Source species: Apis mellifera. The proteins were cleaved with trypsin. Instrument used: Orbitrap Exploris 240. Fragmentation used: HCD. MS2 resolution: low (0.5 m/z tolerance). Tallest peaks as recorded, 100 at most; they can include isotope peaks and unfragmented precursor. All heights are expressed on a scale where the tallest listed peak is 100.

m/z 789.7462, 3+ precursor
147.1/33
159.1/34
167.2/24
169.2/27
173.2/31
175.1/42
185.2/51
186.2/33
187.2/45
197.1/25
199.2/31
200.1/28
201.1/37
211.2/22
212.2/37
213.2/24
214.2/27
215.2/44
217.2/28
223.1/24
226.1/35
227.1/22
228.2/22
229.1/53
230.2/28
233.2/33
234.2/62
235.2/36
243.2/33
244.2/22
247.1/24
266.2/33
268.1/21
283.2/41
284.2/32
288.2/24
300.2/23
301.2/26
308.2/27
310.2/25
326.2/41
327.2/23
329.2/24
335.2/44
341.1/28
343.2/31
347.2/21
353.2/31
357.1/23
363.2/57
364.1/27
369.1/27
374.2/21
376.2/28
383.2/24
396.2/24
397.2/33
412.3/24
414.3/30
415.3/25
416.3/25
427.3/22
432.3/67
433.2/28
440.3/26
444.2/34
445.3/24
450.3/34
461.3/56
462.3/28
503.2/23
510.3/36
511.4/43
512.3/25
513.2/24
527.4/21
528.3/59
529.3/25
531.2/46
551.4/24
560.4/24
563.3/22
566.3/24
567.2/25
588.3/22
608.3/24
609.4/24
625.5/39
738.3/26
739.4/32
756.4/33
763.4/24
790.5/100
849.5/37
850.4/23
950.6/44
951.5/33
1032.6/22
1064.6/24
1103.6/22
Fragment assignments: 147.1: y1, 234.2: y2, 347.2: y3, 461.3: y4, 560.4: y5, 849.5: y8, 343.2: b3, 414.3: b4, 528.3: b5, 756.4: b7, 625.5: y12(2+) or b6, 950.6: y9 or b9, 529.3: b5 isotope, 850.4: y8 isotope
Plausible peptides: {"QTLANPMPPPASVLTSSDVNISK": 0.99}
Mods: none
Elemental formula: C102H171N27O35S
Calculated monoisotopic mass: 2366.2152 Da
Share of listed intensity explained: 16%
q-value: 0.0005
Taxon: Apis mellifera
Residues the ladder does not order: Q1-L3, P6-M7, P8-T15, S16-D18